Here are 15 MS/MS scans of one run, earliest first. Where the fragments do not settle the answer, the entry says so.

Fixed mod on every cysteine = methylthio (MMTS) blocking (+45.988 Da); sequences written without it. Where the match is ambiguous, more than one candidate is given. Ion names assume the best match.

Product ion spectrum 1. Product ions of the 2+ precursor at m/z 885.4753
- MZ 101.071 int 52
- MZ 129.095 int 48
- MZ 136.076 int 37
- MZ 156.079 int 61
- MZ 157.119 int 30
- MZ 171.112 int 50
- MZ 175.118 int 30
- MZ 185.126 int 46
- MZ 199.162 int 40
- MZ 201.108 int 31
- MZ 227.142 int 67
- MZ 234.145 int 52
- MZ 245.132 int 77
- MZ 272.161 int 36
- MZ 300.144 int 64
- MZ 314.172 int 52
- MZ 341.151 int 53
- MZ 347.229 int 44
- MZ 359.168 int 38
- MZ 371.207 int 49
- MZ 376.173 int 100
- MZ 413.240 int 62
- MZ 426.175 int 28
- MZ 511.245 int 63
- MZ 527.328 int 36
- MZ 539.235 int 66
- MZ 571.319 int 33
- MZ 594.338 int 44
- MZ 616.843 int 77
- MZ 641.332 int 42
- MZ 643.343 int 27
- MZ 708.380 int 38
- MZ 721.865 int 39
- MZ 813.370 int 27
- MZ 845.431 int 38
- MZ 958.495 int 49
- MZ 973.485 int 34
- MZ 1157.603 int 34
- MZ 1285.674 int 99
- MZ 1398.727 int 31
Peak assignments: 175.118 -> y1 | 571.319 -> y5 | 708.380 -> y6 | 845.431 -> y7 | 973.485 -> y8 | 1157.603 -> y10 | 1285.674 -> y12 | 643.343 -> y12++ | 171.112 -> b2 | 1398.727 -> b14 | 272.161 -> a3 | 314.172 -> EAL internal | 413.240 -> VEAL internal | 101.071 -> Q immonium
Best match: AVEALGAALQHHAEVPR as its M+1 isotope, probability 99%
Formula: C77H125N25O23; Backbone bonds with an ion: 9 of 16; Protein: Arf-GAP with coiled-coil, ANK repeat and PH domain-containing protein (ACAP1, A0A8V0XEN4); Species: Gallus gallus

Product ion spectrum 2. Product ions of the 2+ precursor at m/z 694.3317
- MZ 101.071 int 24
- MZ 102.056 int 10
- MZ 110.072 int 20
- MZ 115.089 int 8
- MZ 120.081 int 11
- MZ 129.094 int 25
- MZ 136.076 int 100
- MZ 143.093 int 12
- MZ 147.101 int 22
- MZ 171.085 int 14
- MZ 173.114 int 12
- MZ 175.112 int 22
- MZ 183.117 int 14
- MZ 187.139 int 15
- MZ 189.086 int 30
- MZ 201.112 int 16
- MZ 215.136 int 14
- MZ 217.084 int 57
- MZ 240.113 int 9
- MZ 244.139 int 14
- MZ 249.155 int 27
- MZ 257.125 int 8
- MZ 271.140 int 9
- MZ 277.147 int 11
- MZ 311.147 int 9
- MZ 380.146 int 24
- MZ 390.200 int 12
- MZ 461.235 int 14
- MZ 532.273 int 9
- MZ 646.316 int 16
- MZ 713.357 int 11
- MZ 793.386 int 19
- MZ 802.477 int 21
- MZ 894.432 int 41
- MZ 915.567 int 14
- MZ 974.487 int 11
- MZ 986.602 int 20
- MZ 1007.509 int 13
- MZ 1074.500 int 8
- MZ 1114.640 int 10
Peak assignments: 390.200 -> y3 | 461.235 -> y4 | 532.273 -> y5 | 646.316 -> y6 | 793.386 -> y7 | 894.432 -> y8 | 1007.509 -> y9 | 217.084 -> b2 | 380.146 -> b3 | 189.086 -> a2 | 257.125 -> NAA internal | 102.056 -> E immonium | 120.081 -> F immonium | 136.076 -> Y immonium
Best match: SEYLTFNAANEK as its M+1 isotope, probability 99%
Formula: C61H91N15O22; Backbone bonds with an ion: 8 of 11

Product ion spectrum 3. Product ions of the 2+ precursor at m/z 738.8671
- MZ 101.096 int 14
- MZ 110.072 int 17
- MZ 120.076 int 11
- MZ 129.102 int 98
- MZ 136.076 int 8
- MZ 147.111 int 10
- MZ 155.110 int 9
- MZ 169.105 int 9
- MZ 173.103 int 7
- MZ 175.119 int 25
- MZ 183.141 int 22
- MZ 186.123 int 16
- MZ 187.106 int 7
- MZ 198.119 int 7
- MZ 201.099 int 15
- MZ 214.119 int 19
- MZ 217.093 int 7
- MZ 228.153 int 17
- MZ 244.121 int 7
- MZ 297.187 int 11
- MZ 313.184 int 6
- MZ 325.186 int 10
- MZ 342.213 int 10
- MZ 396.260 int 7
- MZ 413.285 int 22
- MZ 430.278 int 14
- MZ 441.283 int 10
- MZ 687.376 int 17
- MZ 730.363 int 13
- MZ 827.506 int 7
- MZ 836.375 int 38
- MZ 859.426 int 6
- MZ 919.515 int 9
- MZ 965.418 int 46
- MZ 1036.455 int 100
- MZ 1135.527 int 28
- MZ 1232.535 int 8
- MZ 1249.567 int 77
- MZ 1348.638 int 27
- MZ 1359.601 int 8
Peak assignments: 175.119 -> y1 | 430.278 -> y4 | 687.376 -> y7 | 836.375 -> y8 | 965.418 -> y9 | 1036.455 -> y10 | 1135.527 -> y11 | 1249.567 -> y12 | 1348.638 -> y13 | 342.213 -> b3 | 441.283 -> b4 | 1232.535 -> y12-NH3 | 325.186 -> b3-NH3 | 413.285 -> a4 | 186.123 -> VN-CO internal | 214.119 -> VN internal
Best match: KVNVAECGAEALAR, probability 99%
Formula: C60H105N19O20S2; Backbone bonds with an ion: 9 of 13; Cleavage: one end was not made by the enzyme

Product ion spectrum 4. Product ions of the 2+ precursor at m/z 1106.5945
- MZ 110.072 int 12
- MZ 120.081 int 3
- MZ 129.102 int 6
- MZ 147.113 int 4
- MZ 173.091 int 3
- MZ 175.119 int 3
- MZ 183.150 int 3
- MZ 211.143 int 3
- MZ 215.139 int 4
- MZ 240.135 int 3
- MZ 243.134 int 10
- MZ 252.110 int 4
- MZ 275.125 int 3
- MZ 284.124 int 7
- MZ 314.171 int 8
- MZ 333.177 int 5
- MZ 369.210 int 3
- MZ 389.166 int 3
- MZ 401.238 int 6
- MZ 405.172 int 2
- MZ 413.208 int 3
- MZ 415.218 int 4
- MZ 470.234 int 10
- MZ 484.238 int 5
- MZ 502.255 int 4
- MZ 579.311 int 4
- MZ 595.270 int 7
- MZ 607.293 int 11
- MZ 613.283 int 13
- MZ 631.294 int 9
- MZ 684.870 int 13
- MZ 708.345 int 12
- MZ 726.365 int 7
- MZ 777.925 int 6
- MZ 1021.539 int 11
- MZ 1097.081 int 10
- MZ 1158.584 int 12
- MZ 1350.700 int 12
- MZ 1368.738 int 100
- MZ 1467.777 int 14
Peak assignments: 147.113 -> y1 | 333.177 -> y3 | 470.234 -> y4 | 607.293 -> y5 | 708.345 -> y6 | 1021.539 -> y9 | 1158.584 -> y10 | 1368.738 -> y12 | 684.870 -> y12++ | 243.134 -> b2 | 314.171 -> b3 | 415.218 -> b4 | 631.294 -> b6 | 129.102 -> y1-H2O | 613.283 -> b6-H2O | 726.365 -> b7-H2O | 215.139 -> a2 | 1097.081 -> prec-H2O++ | 173.091 -> AT internal | 183.150 -> PI-CO internal | 211.143 -> PI internal | 275.125 -> HH internal | 389.166 -> ATES internal | 110.072 -> H immonium
Best match: IEATESLVPIHTVLTHHGEK as its M+1 isotope, probability 98%
Formula: C98H159N27O31; Backbone bonds with an ion: 12 of 19; Protein: phosphatidylinositol-3,4,5-trisphosphate 5-phosphatase (INPP5D, A0A8V0ZTL7); Species: Gallus gallus

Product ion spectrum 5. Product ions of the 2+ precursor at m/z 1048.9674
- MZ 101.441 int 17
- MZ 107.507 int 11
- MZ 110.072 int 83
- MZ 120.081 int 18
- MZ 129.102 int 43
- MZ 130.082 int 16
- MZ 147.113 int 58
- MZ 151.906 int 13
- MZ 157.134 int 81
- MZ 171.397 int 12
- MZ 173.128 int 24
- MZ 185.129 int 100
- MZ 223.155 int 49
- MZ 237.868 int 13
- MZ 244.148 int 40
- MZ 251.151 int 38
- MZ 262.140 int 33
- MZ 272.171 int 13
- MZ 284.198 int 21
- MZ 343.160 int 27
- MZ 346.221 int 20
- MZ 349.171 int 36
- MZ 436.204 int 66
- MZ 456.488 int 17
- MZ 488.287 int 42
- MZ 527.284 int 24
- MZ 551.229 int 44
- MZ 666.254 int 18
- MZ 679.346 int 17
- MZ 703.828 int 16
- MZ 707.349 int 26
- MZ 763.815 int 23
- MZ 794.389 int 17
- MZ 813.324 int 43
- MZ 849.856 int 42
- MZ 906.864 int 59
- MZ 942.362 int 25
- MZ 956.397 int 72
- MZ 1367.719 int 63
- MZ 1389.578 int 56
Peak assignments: 147.113 -> y1 | 262.140 -> y2 | 349.171 -> y3 | 436.204 -> y4 | 551.229 -> y5 | 666.254 -> y6 | 813.324 -> y7 | 942.362 -> y8 | 1389.578 -> y12 | 763.815 -> y13++ | 849.856 -> y15++ | 906.864 -> y16++ | 956.397 -> y17++ | 185.129 -> b2 | 284.198 -> b3 | 707.349 -> b7 | 794.389 -> b8 | 129.102 -> y1-H2O | 157.134 -> a2 | 343.160 -> NVE internal | 110.072 -> H immonium | 120.081 -> F immonium
Best match: AIVNN(deam)GHSFNVEFDDSSDK as its M+1 isotope, probability 85%; or AIVN(deam)NGHSFNVEFDDSSDK as its M+1 isotope, probability 5%
Formula: C89H130N24O35; Backbone bonds with an ion: 14 of 18; Protein: Carbonic anhydrase 2 (CA2, P07630); Species: Gallus gallus

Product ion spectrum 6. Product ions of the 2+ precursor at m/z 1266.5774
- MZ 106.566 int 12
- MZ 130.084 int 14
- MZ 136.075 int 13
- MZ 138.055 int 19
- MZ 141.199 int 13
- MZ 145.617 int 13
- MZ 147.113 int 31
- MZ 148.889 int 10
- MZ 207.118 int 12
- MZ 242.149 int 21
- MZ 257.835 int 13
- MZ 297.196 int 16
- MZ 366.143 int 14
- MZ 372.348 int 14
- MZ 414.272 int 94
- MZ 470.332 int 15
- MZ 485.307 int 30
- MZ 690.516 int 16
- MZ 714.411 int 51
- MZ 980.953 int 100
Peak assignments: 147.113 -> y1 | 414.272 -> y4 | 485.307 -> y5 | 714.411 -> y7 | 242.149 -> b3 | 130.084 -> y1-NH3
Best match: LAGMEDNDEEDENELLTQAPVAK as its M+1 isotope, probability 60%; or something else, probability 40%

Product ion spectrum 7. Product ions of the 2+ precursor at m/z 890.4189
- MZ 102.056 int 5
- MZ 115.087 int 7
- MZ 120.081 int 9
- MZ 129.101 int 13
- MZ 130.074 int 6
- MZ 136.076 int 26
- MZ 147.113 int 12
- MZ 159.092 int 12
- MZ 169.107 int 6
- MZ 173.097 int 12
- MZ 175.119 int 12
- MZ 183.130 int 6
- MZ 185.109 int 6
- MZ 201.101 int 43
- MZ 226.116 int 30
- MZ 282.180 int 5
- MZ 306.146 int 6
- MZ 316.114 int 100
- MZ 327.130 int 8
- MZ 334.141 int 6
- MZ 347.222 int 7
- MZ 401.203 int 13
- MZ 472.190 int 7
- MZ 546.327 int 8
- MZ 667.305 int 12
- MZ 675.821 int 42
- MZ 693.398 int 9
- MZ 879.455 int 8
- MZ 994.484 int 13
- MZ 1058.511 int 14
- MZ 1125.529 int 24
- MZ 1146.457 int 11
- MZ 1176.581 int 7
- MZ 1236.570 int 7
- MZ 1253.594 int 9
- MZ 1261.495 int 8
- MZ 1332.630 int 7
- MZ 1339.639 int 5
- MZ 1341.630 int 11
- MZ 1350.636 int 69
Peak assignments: 147.113 -> y1 | 347.222 -> y3 | 546.327 -> y5 | 693.398 -> y6 | 879.455 -> y8 | 994.484 -> y9 | 1125.529 -> y10 | 1253.594 -> y11 | 1350.636 -> y12 | 675.821 -> y12++ | 316.114 -> b3 | 129.101 -> y1-H2O | 1236.570 -> y11-NH3 | 1332.630 -> y12-H2O | 667.305 -> y12-NH3++ | 334.141 -> DAF internal | 472.190 -> PQMD internal | 102.056 -> E immonium | 120.081 -> F immonium
Best match: AEDIPQMDDAFAQTVK as its M+1 isotope, probability 99%
Formula: C76H119N19O28S; Backbone bonds with an ion: 10 of 15; Protein: Myoferlin (MYOF, A0A8V0ZD63); Species: Gallus gallus

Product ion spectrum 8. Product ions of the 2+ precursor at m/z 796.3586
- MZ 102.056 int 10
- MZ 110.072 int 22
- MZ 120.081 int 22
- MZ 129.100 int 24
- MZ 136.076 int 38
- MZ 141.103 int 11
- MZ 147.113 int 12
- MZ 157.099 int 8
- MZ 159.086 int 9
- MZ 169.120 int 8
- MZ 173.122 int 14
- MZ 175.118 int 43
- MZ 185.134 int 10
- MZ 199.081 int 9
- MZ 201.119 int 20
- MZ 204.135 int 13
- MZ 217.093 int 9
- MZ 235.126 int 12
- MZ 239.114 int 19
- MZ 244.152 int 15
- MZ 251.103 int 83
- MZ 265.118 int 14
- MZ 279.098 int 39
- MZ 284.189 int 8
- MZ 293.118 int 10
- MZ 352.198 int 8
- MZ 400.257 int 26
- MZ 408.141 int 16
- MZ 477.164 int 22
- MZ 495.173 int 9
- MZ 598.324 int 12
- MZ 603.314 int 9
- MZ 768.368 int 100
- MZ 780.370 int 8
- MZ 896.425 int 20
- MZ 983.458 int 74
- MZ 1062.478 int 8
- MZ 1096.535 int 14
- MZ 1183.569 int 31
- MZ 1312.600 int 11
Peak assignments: 175.118 -> y1 | 768.368 -> y6 | 896.425 -> y7 | 983.458 -> y8 | 1096.535 -> y9 | 1183.569 -> y10 | 1312.600 -> y11 | 279.098 -> b2 | 408.141 -> b3 | 495.173 -> b4 | 477.164 -> b4-H2O | 251.103 -> a2 | 102.056 -> E immonium | 120.081 -> F immonium | 136.076 -> Y immonium
Best match: DYESLSQPSFFDR as its M+1 isotope, probability 99%
Formula: C71H99N17O25; Backbone bonds with an ion: 7 of 12; Protein: Collagen alpha-2(VI) chain (COL6A2, P15988); Species: Gallus gallus

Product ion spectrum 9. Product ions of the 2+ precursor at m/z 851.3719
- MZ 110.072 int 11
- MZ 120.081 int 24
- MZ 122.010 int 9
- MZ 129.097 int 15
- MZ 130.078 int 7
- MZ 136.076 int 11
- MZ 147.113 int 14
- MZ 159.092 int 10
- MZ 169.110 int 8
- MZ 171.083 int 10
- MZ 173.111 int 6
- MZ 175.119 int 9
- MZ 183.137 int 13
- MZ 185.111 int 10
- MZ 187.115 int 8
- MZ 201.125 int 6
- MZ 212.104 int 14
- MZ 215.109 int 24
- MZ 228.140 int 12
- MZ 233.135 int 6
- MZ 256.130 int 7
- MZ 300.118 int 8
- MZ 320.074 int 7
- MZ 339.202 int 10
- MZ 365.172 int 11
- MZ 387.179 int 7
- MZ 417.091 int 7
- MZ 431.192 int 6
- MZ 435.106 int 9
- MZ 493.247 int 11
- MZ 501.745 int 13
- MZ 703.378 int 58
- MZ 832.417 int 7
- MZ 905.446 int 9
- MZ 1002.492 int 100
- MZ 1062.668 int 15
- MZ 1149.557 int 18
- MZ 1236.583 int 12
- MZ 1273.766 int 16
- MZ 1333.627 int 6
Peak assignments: 147.113 -> y1 | 493.247 -> y4 | 703.378 -> y6 | 905.446 -> y8 | 1002.492 -> y9 | 501.745 -> y9++ | 1149.557 -> y10 | 1236.583 -> y11 | 300.118 -> PSD internal | 339.202 -> PIQ internal | 120.081 -> F immonium
Best match: VDCTSFPSDPIQSMK as its M+1 isotope, probability 99%
Formula: C71H113N17O25S3; Backbone bonds with an ion: 7 of 14; Protein: GEM interacting protein (GMIP, A0A3Q2U6L6); Species: Gallus gallus

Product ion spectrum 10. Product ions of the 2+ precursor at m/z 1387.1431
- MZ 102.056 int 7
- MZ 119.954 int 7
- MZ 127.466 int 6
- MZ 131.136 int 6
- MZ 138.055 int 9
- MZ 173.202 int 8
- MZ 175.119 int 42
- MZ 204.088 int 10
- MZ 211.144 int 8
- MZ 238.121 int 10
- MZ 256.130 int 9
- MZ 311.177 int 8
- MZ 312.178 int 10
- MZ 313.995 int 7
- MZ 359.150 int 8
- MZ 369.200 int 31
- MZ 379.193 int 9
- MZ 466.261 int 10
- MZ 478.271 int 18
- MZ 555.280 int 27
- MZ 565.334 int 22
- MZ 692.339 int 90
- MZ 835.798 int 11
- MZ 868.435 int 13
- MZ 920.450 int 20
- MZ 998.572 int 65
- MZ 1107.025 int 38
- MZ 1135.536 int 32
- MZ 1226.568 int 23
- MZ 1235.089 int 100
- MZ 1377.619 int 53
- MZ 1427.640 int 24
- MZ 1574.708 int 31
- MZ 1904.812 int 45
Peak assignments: 175.119 -> y1 | 312.178 -> y2 | 369.200 -> y3 | 555.280 -> y4 | 692.339 -> y5 | 920.450 -> y7 | 1427.640 -> y11 | 1574.708 -> y12 | 1904.812 -> y15 | 1235.089 -> y21++ | 868.435 -> b9 | 1226.568 -> y21-NH3++ | 1377.619 -> prec-H2O++ | 211.144 -> PL internal | 238.121 -> PTG-H2O internal | 256.130 -> PTG internal | 565.334 -> PTGPLV internal | 102.056 -> E immonium
Best match: SSEPTGPLVNSEFYTGWLDHWGHR as its M+1 isotope, probability 90%
Formula: C126H174N34O38; Backbone bonds with an ion: 10 of 23

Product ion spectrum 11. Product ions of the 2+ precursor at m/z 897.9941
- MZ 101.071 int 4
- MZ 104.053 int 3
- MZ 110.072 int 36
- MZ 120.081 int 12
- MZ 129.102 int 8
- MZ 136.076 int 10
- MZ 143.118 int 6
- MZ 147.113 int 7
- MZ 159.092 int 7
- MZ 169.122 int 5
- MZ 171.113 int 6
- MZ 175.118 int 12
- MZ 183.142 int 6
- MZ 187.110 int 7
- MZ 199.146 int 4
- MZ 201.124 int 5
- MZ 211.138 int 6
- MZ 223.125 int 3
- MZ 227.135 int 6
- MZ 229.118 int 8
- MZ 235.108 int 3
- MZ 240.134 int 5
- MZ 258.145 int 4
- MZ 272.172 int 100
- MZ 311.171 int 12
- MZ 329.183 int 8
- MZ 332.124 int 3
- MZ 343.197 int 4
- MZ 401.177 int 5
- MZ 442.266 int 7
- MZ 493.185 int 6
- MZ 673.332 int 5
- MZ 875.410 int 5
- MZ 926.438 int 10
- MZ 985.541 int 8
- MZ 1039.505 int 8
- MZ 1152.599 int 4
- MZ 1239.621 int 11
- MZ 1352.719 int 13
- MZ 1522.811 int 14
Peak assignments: 175.118 -> y1 | 272.172 -> y2 | 926.438 -> y8 | 1152.599 -> y10 | 1239.621 -> y11 | 1352.719 -> y12 | 171.113 -> b2 | 258.145 -> b3 | 329.183 -> b4 | 442.266 -> b5 | 1522.811 -> b15 | 240.134 -> b3-H2O | 311.171 -> b4-H2O | 143.118 -> a2 | 187.110 -> VS internal | 201.124 -> LS internal | 229.118 -> DL internal | 110.072 -> H immonium
Best match: AVSAILSLLSSHDLDPR as its M+1 isotope, probability 99%
Formula: C78H132N22O26; Backbone bonds with an ion: 9 of 16; Protein: Dedicator of cytokinesis 8 (DOCK8, A0A8V0Y442); Species: Gallus gallus

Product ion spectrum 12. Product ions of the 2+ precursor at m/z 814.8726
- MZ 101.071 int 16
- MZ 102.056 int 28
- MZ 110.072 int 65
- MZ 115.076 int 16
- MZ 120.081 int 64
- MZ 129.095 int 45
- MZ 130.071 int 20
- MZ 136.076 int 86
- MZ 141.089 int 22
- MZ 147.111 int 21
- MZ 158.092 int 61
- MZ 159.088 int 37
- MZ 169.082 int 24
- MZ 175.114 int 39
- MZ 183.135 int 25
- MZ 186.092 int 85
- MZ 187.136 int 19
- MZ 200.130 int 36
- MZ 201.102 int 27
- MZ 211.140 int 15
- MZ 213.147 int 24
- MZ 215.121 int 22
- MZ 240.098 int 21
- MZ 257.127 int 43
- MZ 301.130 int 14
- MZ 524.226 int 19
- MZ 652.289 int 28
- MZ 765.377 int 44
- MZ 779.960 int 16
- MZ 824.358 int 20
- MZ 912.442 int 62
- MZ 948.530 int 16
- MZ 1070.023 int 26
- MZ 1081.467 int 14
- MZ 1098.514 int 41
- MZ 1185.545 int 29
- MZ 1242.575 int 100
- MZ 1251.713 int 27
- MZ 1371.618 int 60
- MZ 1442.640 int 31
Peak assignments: 524.226 -> y4 | 652.289 -> y5 | 765.377 -> y6 | 912.442 -> y7 | 1098.514 -> y8 | 1185.545 -> y9 | 1242.575 -> y10 | 1371.618 -> y11 | 1442.640 -> y12 | 257.127 -> b3 | 240.098 -> b3-NH3 | 158.092 -> a2 | 101.071 -> Q immonium | 102.056 -> E immonium | 120.081 -> F immonium
Best match: NAAEGSWFIQSLCR as its M+1 isotope, probability 99%
Formula: C70H106N20O21S2; Backbone bonds with an ion: 9 of 13

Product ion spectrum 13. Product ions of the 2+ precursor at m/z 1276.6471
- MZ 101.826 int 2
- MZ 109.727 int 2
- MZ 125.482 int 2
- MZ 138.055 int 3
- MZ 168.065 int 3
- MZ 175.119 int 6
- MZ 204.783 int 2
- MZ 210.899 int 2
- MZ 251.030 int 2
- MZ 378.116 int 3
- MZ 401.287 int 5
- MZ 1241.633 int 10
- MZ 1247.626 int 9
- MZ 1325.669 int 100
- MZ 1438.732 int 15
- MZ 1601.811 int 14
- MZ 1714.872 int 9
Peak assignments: 175.119 -> y1 | 401.287 -> y3 | 1325.669 -> y11 | 1601.811 -> y13 | 378.116 -> b3
Best match: CLDAVSSLLYLPPEQQTEDLLR as its M+3 isotope, probability 90%
Formula: C111H181N27O37S2; Backbone bonds with an ion: 5 of 21

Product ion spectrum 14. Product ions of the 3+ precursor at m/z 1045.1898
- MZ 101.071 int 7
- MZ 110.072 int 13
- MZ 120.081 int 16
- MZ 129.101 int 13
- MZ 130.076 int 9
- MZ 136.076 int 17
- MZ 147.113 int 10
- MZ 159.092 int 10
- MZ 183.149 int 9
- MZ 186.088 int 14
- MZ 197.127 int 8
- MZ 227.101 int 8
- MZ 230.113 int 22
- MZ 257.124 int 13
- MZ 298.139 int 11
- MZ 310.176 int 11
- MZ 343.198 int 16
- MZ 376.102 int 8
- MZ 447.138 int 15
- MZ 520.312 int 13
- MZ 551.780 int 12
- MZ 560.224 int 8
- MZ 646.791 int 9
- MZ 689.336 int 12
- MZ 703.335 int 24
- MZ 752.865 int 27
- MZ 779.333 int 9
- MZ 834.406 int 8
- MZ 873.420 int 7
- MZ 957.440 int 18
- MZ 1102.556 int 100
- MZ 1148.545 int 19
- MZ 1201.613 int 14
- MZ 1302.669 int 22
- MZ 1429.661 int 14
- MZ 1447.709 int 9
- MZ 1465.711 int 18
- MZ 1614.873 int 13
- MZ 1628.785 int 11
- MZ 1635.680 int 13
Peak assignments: 779.333 -> y6 | 1102.556 -> y9 | 551.780 -> y9++ | 1201.613 -> y10 | 1302.669 -> y11 | 1465.711 -> y12 | 1628.785 -> y13 | 186.088 -> b2 | 257.124 -> b3 | 646.791 -> b11++ | 703.335 -> b12++ | 752.865 -> b13++ | 834.406 -> b14++ | 1447.709 -> y12-H2O | 957.440 -> b16-H2O++ | 197.127 -> VP internal | 101.071 -> Q immonium | 110.072 -> H immonium | 136.076 -> Y immonium | 159.092 -> W immonium
Best match: NAAWHKPGWDELVYYTVPLIQEMESR as its M+1 isotope, probability 90%
Formula: C144H210N36O41S; Backbone bonds with an ion: 10 of 25

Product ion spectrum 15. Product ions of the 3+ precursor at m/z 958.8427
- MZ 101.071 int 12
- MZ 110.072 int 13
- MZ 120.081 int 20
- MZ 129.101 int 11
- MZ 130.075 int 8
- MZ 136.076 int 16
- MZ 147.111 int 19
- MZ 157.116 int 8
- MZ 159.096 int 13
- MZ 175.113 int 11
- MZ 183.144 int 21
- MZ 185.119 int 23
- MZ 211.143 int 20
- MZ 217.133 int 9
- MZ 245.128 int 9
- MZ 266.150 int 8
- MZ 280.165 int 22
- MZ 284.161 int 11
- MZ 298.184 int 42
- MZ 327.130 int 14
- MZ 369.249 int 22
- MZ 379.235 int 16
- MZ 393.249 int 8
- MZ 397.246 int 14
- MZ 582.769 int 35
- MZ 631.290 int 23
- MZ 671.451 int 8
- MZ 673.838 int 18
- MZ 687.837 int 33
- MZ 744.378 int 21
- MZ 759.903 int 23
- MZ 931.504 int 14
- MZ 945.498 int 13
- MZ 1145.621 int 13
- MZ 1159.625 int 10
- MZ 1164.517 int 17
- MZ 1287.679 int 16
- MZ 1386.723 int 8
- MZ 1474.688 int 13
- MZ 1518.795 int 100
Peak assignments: 147.111 -> y1 | 945.498 -> y7 | 1159.625 -> y9 | 1287.679 -> y10 | 1164.517 -> b11 | 582.769 -> b11++ | 631.290 -> b12++ | 687.837 -> b13++ | 744.378 -> b14++ | 129.101 -> y1-H2O | 101.071 -> Q immonium | 110.072 -> H immonium
Best match: LAIIHCAGHSDPILVQTLWQEIIEK as its M+1 isotope, probability 90%
Formula: C130H209N33O36S2; Backbone bonds with an ion: 8 of 24; Protein: Nuclear pore complex protein Nup155 (NUP155, F1NPS0); Species: Gallus gallus

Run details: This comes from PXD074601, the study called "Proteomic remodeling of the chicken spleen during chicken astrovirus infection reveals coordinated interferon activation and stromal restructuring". organism=Gallus gallus. Sample conditions: strain: specific-pathogen-free White Leghorn; material: spleen; time: 4 days post-infection. Proteolysis: trypsin. Instrument used: Q Exactive.